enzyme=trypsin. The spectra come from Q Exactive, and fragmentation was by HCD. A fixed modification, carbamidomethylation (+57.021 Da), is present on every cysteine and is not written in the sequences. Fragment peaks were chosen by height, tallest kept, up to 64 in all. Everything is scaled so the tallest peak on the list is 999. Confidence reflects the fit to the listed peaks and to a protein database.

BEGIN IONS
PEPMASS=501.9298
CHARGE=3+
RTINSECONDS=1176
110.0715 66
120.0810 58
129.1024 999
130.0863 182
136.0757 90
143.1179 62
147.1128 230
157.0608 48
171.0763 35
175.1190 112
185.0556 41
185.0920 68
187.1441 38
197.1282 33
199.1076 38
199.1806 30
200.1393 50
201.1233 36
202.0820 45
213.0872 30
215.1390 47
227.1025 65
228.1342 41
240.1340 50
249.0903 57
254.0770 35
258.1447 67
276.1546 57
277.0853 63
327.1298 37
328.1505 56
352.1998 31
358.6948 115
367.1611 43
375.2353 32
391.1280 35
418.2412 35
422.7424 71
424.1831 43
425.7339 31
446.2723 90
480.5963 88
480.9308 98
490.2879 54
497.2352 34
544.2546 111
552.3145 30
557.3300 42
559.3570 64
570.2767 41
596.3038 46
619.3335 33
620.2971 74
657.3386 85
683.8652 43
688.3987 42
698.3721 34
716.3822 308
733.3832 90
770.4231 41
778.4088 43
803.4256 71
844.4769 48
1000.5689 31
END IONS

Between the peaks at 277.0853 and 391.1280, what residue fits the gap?
A gap of 114.0427 fits asparagine (N), residue mass 114.0429.

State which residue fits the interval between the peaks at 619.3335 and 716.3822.
It works out to 97.0487, which fits proline (P) (residue mass 97.0528).

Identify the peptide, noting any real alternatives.
1. M(ox)ENLGVKPETLEK	99%

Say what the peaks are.
129.1024: y1-H2O
130.0863: y1-NH3
147.1128: y1
213.0872: b2-CH4SO
249.0903: a2
258.1447: y2-H2O
276.1546: y2
277.0853: b2
327.1298: b3-CH4SO
328.1505: internal-PET
358.6948: y6^2
391.1280: b3
422.7424: y7^2
480.5963: parent-CH4SO^3
480.9308: parent-CH4SO^3 M+1
490.2879: y4
497.2352: b5-CH4SO
557.3300: y10^2
570.2767: internal-PETLE
596.3038: b6-CH4SO
619.3335: y5
698.3721: y6-H2O
716.3822: y6
844.4769: y7
1000.5689: y9

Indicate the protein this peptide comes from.
Putative competence-damage inducible protein (cinA, A3DEA5, Acetivibrio thermocellus), residues 310 to 322.